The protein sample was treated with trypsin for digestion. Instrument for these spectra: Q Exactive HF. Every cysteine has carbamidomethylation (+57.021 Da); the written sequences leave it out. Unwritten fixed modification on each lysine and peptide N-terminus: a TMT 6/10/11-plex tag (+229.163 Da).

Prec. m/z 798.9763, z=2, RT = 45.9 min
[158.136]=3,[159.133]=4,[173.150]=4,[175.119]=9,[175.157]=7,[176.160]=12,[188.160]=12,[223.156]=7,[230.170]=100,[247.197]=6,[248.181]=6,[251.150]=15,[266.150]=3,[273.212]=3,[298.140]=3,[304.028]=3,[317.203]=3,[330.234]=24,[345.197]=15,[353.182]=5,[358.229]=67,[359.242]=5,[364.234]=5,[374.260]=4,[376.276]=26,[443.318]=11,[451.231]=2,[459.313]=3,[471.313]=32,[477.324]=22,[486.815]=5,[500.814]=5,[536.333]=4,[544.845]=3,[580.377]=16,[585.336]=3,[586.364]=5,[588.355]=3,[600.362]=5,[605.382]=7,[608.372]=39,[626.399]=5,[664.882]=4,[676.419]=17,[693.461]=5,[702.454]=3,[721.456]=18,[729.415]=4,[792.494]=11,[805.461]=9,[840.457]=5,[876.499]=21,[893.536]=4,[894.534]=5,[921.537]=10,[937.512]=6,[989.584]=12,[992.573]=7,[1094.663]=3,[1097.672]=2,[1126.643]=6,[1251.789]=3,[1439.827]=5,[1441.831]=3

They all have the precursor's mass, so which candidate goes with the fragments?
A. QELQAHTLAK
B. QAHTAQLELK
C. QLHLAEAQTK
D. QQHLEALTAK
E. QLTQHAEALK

Candidate C, QLHLAEAQTK. The counts of b and y ions that match are 3 for A, 2 for B, 15 for C, 2 for D and 4 for E.

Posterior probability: 0.99
Identified fragments: 223.156 int(LH-CO) | 230.170 tag ion | 251.150 int(LH) | 330.234 a1 | 358.229 b1 | 364.234 int(LHL) | 376.276 y1 | 443.318 a2 | 451.231 int(HLAE) | 459.313 y2-H2O | 471.313 b2 | 477.324 y2 | 580.377 a3 | 588.355 y3-NH3 | 605.382 y3 | 608.372 b3 | 676.419 y4 | 693.461 a4 | 721.456 b4 | 792.494 b5 | 805.461 y5 | 876.499 y6 | 893.536 a6 | 921.537 b6 | 989.584 y7 | 992.573 b7 | 1126.643 y8